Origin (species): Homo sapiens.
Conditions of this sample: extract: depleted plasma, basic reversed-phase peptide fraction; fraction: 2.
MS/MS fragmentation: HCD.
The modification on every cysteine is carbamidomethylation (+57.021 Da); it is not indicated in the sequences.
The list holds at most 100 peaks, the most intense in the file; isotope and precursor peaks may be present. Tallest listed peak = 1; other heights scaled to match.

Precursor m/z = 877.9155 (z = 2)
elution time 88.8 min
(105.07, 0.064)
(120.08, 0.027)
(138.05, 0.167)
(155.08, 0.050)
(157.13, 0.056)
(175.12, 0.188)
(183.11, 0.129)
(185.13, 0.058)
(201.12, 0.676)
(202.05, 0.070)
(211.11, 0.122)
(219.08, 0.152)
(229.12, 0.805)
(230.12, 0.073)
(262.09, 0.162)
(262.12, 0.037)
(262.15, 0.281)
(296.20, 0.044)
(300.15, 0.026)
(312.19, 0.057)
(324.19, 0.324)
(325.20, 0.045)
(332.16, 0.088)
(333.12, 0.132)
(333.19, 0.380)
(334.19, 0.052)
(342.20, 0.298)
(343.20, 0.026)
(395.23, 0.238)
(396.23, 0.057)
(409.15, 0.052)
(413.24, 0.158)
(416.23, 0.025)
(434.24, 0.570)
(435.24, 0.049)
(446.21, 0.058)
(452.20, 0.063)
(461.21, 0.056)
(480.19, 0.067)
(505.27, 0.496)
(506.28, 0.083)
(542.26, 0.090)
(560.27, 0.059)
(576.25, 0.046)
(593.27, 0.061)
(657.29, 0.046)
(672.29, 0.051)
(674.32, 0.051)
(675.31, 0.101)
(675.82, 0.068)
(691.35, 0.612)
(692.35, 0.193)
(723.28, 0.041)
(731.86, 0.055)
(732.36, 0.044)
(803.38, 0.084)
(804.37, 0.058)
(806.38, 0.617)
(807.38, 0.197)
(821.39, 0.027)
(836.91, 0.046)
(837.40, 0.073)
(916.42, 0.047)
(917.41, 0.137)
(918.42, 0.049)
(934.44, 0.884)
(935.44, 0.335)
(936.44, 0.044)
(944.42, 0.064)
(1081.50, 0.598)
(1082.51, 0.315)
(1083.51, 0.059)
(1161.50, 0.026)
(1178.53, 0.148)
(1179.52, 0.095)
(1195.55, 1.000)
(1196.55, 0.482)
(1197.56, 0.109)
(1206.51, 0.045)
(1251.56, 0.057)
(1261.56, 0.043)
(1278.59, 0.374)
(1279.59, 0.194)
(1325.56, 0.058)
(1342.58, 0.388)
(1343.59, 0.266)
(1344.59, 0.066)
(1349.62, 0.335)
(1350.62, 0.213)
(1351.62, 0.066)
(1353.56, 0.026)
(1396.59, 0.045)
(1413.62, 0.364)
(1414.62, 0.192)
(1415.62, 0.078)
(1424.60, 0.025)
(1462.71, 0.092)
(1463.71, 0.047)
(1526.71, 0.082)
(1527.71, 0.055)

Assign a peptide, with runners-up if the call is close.
EVLAM[+15.9949]NFQDWATASR, probability 0.99

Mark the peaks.
175.12 = y1 | 262.15 = y2 | 333.19 = y3 | 434.24 = y4 | 505.27 = y5 | 691.35 = y6 | 806.38 = y7 | 934.44 = y8 | 1081.50 = y9 | 1195.55 = y10 | 1342.58 = y11 | 1413.62 = y12 | 1526.71 = y13 | 229.12 = b2 | 342.20 = b3 | 413.24 = b4 | 560.27 = b5 | 674.32 = b6 | 821.39 = b7 | 416.23 = y4-18 | 916.42 = y8-18 | 917.41 = y8-17 | 1178.53 = y10-17 | 1278.59 = y11-64 | 1325.56 = y11-17 | 1349.62 = y12-64 | 1396.59 = y12-17 | 1462.71 = y13-64 | 211.11 = b2-18 | 324.19 = b3-18 | 395.23 = b4-18 | 542.26 = b5-18 | 657.29 = b6-17 | 803.38 = b7-18 | 201.12 = a2 | 157.13 = internal LA-28 | 185.13 = internal LA | 219.08 = internal AM[+15.9949] | 262.09 = internal M[+15.9949]N | 262.12 = internal NF | 332.16 = internal LAM[+15.9949] | 333.12 = internal AM[+15.9949]N | 409.15 = internal M[+15.9949]NF | 446.21 = internal LAM[+15.9949]N | 480.19 = internal AM[+15.9949]NF | 120.08 = immonium F | 230.12 = b2 M+1 | 325.20 = b3-18 M+1 | 334.19 = y3 M+1 | 343.20 = b3 M+1 | 396.23 = b4-18 M+1 | 435.24 = y4 M+1 | 506.28 = y5 M+1 | 692.35 = y6 M+1 | 804.37 = b7-18 M+1 | 807.38 = y7 M+1 | 918.42 = y8-17 M+1 | 935.44 = y8 M+1 | 936.44 = y8 M+2 | 1082.51 = y9 M+1 | 1083.51 = y9 M+2 | 1179.52 = y10-17 M+1 | 1196.55 = y10 M+1 | 1197.56 = y10 M+2 | 1279.59 = y11-64 M+1 | 1343.59 = y11 M+1 | 1344.59 = y11 M+2 | 1350.62 = y12-64 M+1 | 1351.62 = y12-64 M+2 | 1414.62 = y12 M+1 | 1415.62 = y12 M+2 | 1463.71 = y13-64 M+1 | 1527.71 = y13 M+1

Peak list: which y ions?
y1, y2, y3, y4, y5, y6, y7, y8, y9, y10, y11, y12 and y13.

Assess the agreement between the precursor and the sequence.
Theoretical m/z 877.9120; mass error +4.0 ppm.

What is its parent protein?
Corticosteroid-binding globulin (SERPINA6, P08185), residues 154 to 168.